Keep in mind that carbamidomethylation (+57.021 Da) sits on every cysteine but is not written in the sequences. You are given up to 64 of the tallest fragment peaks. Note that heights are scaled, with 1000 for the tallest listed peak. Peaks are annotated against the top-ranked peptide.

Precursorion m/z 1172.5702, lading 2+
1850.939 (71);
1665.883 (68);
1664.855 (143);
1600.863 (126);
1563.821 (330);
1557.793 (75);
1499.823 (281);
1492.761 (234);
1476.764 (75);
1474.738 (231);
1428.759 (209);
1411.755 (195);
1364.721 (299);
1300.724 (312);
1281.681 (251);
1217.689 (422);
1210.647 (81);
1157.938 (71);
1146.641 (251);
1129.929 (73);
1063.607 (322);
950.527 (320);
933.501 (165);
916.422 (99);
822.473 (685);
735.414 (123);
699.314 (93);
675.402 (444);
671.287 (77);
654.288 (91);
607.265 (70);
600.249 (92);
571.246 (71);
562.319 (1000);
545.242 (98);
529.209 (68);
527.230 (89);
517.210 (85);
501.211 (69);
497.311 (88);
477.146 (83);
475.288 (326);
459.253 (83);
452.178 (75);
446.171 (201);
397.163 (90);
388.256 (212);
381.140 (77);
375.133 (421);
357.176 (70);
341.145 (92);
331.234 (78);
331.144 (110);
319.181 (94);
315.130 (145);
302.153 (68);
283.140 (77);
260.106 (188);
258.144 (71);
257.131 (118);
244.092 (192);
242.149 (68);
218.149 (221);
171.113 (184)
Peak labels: 218.149 (y2), 331.234 (y3), 388.256 (y4), 475.288 (y5), 562.319 (y6), 675.402 (y7), 822.473 (y8), 950.527 (y9), 1063.607 (y10), 1210.647 (y11), 1281.681 (y12), 171.113 (b2), 302.153 (b3), 545.242 (b5), 916.422 (b9), 933.501 (y9-17), 1217.689 (y12-64), 1364.721 (y13-64), 1563.821 (y15-64), 1850.939 (y18-64), 527.230 (b5-18), 699.314 (b7-18), 242.149 (int(LQ)), 244.092 (int(QD)), 258.144 (int(SGL)), 260.106 (int(MQ)), 315.130 (int(QDA)), 331.144 (int(AMQ)), 375.133 (int(MQD)), 446.171 (int(AMQD))
Possible peptides:
1. VAMQDATAQM(+15.99)AM(+15.99)LQFISSGLAK | near certain
Modifications: oxidation on M10 and oxidation on M12
Molecular formula: C99H166N26O33S3
Precursor error: -0.6 ppm
Share of listed intensity explained: 64%
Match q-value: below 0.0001
Protein match: Aconitase/3-isopropylmalate dehydratase large subunit alpha/beta/alpha domain-containing protein (g.37027, A0A1B6EQJ4)

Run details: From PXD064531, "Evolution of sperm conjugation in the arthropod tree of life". Recorded for this sample: organism: Cuerna striata; material: spermatostyles (pooled from several males); extract: SDS-PAGE gel slice, in-gel tryptic digest; fraction: gel slice 2. Proteolysis: trypsin. The instrument in this experiment was Orbitrap Fusion Lumos.